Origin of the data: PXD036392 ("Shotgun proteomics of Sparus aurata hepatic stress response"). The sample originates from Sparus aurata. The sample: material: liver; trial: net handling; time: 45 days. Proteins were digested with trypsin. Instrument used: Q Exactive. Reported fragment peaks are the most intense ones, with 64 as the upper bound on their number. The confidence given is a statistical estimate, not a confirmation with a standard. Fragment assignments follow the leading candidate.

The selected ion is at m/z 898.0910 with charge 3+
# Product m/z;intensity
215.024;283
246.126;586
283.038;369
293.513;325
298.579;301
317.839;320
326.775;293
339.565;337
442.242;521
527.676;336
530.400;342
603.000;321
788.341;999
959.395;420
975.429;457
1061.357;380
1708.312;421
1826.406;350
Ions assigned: y8 (788.341), a2 (246.126), b9 (975.429), y10 (959.395)
Peptide: C(+57.02)IAPVTMSDVVLGQYVGNPDGEGDAK
Conf.: 60%
Other possibilities: n/a